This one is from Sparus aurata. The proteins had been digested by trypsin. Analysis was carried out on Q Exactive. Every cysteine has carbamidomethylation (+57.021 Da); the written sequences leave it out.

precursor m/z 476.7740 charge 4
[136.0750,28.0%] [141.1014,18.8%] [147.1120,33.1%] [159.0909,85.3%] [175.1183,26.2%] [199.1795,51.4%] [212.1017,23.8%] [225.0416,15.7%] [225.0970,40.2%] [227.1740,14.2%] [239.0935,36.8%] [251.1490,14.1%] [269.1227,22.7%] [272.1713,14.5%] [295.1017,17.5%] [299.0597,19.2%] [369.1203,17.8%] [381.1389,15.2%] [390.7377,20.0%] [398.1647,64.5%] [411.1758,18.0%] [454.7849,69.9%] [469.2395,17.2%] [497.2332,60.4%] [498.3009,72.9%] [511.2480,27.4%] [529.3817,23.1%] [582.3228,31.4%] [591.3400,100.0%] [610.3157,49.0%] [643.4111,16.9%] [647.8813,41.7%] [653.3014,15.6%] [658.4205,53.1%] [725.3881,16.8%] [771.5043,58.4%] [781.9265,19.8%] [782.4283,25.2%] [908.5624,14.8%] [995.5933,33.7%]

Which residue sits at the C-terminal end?
That is lysine (K).

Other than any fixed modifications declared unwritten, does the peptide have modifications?
No, nothing to report.

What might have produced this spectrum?
VPNGEILWSHLELLRK
Match probability: 0.99
Other contenders: none found

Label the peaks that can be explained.
147.1120 (y1), 529.3817 (y4), 658.4205 (y5), 771.5043 (y6), 908.5624 (y7), 454.7849 (y7^2), 995.5933 (y8), 498.3009 (y8^2), 591.3400 (y9^2), 647.8813 (y10^2), 497.2332 (b5), 610.3157 (b6), 469.2395 (a5), 582.3228 (a6), 199.1795 (internal-IL-28), 212.1017 (internal-PN), 225.0970 (internal-SH), 227.1740 (internal-IL), 251.1490 (internal-HL), 269.1227 (internal-PNG), 398.1647 (internal-PNGE), 411.1758 (internal-WSH), 511.2480 (internal-PNGEI), 159.0909 (imm(W))

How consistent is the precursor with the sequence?
m/z calculated: 476.7743. Resulting error: -0.6 ppm.

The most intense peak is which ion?
The annotation at m/z 591.3400 is y9^2, which stands for the last 9 residues (WSHLELLRK), charge 2+.

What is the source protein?
GA-binding protein alpha chain (GABPA, A0A671W0L3), residues 227 to 242.